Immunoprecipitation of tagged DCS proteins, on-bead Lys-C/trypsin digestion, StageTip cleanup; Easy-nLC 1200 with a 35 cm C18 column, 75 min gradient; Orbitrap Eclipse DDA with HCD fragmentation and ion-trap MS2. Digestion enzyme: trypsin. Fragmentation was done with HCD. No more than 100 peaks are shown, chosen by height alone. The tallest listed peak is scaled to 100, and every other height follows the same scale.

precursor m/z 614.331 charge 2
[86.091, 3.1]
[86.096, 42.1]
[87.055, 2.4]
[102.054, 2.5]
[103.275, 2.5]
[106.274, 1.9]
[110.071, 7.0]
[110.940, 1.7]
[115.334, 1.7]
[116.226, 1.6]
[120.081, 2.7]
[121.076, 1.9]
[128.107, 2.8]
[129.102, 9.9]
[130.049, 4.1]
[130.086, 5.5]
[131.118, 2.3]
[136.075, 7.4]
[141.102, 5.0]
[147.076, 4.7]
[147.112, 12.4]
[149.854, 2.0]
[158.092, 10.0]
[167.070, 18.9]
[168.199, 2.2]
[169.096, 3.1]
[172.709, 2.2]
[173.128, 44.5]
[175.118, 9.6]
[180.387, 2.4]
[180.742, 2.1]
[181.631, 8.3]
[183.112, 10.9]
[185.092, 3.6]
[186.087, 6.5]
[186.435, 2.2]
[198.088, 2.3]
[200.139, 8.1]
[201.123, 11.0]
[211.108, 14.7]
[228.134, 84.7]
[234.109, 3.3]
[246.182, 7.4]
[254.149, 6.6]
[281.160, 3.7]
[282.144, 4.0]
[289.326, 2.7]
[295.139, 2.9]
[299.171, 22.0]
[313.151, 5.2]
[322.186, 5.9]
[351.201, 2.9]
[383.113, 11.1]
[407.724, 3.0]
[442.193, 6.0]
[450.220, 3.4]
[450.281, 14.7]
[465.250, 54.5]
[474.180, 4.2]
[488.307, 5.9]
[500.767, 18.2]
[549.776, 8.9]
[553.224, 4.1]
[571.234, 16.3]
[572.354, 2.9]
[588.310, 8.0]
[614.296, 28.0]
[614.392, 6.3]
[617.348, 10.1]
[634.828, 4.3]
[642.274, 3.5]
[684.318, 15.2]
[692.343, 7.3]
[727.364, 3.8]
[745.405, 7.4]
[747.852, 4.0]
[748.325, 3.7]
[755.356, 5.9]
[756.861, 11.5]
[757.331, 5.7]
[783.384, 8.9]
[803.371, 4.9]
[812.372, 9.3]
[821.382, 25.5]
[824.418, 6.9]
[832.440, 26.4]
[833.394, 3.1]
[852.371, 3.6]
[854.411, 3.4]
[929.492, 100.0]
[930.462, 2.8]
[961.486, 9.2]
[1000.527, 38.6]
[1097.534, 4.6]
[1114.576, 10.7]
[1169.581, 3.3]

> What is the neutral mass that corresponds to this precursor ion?
1226.647 Da, i.e. (m/z − 1.00728) × 2.

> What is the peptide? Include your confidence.
  INAPSQEEIVK, very strong, 99%

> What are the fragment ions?
86.096 imm. L/I, 87.055 imm. N, 102.054 imm. E, 129.102 y1-H2O, 130.086 y1-NH3, 141.102 internal-AP-CO, 147.112 y1, 158.092 internal-NA-CO, 169.096 internal-AP, 185.092 internal-PS, 186.087 internal-NA, 200.139 a2, 211.108 b2-NH3, 228.134 b2, 246.182 y2, 281.160 b3-H2O, 282.144 b3-NH3, 295.139 internal-PSQ-H2O, 299.171 b3, 313.151 internal-PSQ, 442.193 internal-PSQE, 465.250 y8++, 474.180 internal-SQEE, 488.307 y4, 500.767 y9++, 571.234 internal-PSQEE, 617.348 y5, 684.318 internal-PSQEEI, 745.405 y6, 832.440 y7, 852.371 b8-NH3, 929.492 y8, 1000.527 y9, 1114.576 y10